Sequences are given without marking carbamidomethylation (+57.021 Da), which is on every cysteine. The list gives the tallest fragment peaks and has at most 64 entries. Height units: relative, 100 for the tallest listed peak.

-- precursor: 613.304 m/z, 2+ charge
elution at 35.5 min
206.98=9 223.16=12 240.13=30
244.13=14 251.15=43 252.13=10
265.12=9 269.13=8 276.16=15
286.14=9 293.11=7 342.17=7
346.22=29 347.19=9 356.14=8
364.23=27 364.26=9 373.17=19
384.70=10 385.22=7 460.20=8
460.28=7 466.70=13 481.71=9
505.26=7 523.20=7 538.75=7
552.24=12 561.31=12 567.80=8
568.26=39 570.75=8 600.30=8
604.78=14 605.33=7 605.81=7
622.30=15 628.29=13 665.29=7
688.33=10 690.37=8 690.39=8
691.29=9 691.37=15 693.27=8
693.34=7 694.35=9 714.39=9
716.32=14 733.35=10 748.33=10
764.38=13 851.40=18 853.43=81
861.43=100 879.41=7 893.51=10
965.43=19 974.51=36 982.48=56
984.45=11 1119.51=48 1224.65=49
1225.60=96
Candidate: DKEYETLAEK
Assignment confidence: 0.99
Modified residues: none
Theoretical neutral mass: 1224.5874 Da
Share of listed intensity explained: 33%
Backbone bonds with an ion: 7 of 9
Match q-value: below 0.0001
Source protein: Uncharacterized protein C9E9.04 (SPAC9E9.04, O14290)
Residues: 165-174
Neutral mass: 1224.593 Da
Fragment annotation: 1225.60: precursor, 853.43: y7, 982.48: y8, 373.17: b3, 965.43: y8-NH3, 276.16: y2, 244.13: b2, 604.78: precursor-NH3++, 561.31: y5, 748.33: b6-H2O, 347.19: y3, 356.14: b3-NH3, 690.37: y6, 665.29: b5, 460.28: y4, 879.41: b7

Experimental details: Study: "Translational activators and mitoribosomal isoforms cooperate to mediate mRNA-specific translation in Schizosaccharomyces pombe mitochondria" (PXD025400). The sample comes from Schizosaccharomyces pombe 927. enzyme=trypsin. Which instrument? timsTOF Pro.